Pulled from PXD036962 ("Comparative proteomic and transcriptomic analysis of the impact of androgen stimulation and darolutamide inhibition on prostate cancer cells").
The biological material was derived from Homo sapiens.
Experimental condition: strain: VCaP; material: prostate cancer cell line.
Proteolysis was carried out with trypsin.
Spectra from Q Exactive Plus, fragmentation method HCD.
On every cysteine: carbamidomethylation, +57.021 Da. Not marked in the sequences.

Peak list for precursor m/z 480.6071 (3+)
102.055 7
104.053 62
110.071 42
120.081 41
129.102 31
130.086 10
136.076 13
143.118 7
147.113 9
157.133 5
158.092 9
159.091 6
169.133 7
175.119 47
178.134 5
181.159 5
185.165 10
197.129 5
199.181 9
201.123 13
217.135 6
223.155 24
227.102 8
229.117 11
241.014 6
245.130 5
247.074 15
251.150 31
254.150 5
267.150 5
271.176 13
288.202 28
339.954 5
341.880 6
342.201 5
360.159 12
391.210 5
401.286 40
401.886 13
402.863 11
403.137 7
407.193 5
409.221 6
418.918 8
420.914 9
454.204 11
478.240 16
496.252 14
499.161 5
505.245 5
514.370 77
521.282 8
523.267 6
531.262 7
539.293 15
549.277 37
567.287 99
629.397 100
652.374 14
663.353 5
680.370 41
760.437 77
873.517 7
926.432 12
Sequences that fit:
* HIGTSAIMDLLLR (confidence 0.85)
* HIGTSALMDLLLR (confidence 0.10)
The I/L forms fit the peaks equally well.
Mods: none
Elemental formula: C63H110N18O18S
Precursor mass error: +2.0 ppm
Peak identities (best match):
102.055 7 unknown
104.053 62 immonium M
110.071 42 immonium H
120.081 41 unknown
129.102 31 unknown
130.086 10 unknown
136.076 13 unknown
143.118 7 unknown
147.113 9 unknown
157.133 5 unknown
158.092 9 y1-17
159.091 6 unknown
169.133 7 unknown
175.119 47 y1
178.134 5 unknown
181.159 5 unknown
185.165 10 unknown
197.129 5 unknown
199.181 9 unknown
201.123 13 internal DL-28
217.135 6 internal IM-28
223.155 24 a2
227.102 8 unknown
229.117 11 internal DL
241.014 6 unknown
245.130 5 internal IM
247.074 15 internal MD
251.150 31 b2
254.150 5 unknown
267.150 5 unknown
271.176 13 y2-17
288.202 28 y2
339.954 5 unknown
341.880 6 unknown
342.201 5 internal DLL
360.159 12 internal IMD
391.210 5 b4-18
401.286 40 y3
401.886 13 unknown
402.863 11 unknown
403.137 7 unknown
407.193 5 unknown
409.221 6 b4
418.918 8 unknown
420.914 9 unknown
454.204 11 unknown
478.240 16 b5-18
496.252 14 b5
499.161 5 unknown
505.245 5 unknown
514.370 77 y4
521.282 8 unknown
523.267 6 unknown
531.262 7 unknown
539.293 15 a6
549.277 37 b6-18
567.287 99 b6
629.397 100 y5
652.374 14 a7
663.353 5 unknown
680.370 41 b7
760.437 77 y6
873.517 7 y7
926.432 12 b9